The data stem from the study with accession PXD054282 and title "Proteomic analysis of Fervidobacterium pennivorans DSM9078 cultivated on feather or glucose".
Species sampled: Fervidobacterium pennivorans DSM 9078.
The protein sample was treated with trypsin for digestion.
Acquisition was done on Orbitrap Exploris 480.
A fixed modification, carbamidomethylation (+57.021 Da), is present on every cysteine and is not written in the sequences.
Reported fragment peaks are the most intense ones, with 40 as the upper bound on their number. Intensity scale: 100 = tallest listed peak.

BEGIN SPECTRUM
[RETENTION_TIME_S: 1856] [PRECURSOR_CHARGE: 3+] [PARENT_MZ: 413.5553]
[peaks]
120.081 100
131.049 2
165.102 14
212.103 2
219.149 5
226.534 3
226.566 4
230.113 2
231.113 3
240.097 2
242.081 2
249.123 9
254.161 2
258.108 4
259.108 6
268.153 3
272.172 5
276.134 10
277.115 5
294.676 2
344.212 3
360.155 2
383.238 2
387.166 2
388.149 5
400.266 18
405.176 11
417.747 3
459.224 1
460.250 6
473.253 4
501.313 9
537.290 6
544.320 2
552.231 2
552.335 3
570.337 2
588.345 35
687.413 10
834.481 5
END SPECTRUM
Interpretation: FQEFVSTPRK (very high)
Modified residues: none | Molecular formula: C57H87N15O16 | Theoretical neutral mass: 1237.6455 Da | Explained intensity: 75%
Labelled peaks: 120.08: imm. F; 230.11: QE-CO internal; 240.10: QE-H2O internal; 254.16: PR internal; 258.11: QE internal; 259.11: b2-NH3+; 276.13: b2+; 294.68: y5++; 344.21: y6++; 383.24: y3-NH3+; 387.17: b3-H2O+; 388.15: b3-NH3+; 400.27: y3+; 405.18: b3+; 417.75: y7++; 501.31: y4+; 537.29: y9-H2O++; 570.34: y5-H2O+; 588.35: y5+; 687.41: y6+; 834.48: y7+